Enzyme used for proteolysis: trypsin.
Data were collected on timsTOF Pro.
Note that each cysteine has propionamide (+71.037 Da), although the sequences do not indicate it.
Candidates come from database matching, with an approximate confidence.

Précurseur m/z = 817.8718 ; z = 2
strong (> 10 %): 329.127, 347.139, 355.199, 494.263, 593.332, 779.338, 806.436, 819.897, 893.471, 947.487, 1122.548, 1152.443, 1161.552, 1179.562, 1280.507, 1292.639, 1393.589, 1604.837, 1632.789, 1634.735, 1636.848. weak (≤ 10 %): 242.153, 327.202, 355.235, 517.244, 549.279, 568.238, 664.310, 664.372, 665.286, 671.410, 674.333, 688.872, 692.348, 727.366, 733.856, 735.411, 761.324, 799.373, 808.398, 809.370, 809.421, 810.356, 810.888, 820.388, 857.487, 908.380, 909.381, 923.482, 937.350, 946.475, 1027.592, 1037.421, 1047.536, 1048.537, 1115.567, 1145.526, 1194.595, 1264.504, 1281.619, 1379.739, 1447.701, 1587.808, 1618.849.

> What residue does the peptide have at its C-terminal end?
R (arginine).

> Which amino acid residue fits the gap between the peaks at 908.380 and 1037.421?
For a gap of 129.041, the match is glutamate (E), with residue mass 129.043.

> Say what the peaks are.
{"b2": 242.153, "b3": 355.235, "y4": 549.279, "y5": 664.310, "b6": 727.366, "y12^2+": 761.324, "y6": 779.338, "y7": 908.380, "y8": 1037.421, "y9": 1152.443, "y10": 1280.507, "y11": 1393.589, "precursor": 1634.735}

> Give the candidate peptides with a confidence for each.
LQLQDEEDDSLCR, confident

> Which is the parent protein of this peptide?
E3 ubiquitin-protein ligase RNF34 (RNF34, Q969K3), residues 314 to 326.

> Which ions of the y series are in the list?
y4, y5, y6, y7, y8, y9, y10, y11 and y12.

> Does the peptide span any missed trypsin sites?
Count: 0.